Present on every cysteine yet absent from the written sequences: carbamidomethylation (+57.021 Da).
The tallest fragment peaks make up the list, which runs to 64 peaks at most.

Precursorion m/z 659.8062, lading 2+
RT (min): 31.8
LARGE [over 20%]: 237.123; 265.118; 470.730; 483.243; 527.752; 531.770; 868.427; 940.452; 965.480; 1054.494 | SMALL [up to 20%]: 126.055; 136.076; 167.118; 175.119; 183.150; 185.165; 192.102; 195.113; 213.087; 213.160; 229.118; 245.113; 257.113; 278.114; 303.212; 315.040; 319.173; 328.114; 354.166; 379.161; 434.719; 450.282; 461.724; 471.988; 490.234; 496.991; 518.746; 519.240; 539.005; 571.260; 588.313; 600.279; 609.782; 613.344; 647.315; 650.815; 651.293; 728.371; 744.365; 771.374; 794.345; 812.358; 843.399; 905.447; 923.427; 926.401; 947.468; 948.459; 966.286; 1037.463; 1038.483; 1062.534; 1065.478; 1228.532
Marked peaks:
y2 +RK	303.212
y3 +F	450.282
y4 +Y	613.344
y5 +D	728.371
y6 +D	843.399
y7 +P	940.452
y7++	470.730
y8 +N	1054.494
y8++	527.752
b2 +TY	265.118
b3 +N	379.161
y7-NH3	923.427
y7-H2O++	461.724
y8-NH3	1037.463
y8-H2O++	518.746
y8-NH3++	519.240
y9-H2O++	600.279
a2	237.123
prec-NH3++	651.293
int. PD	213.087
int. YN	278.114
int. PDD	328.114
int. PDDYFR	794.345
immonium Y	136.076
Likeliest peptide: TYNPDDYFRK (99%)
Calculated mass: 1317.5990 Da
Precursor error: -0.8 ppm
Explained intensity: 46%
Cleavages seen: 7 of 9
Organism: Homo sapiens
Order not shown by the fragments: T1-Y2, R9-K10

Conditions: Biological source: Homo sapiens. The peptides come from proteins digested with trypsin. Spectra were acquired by HCD fragmentation.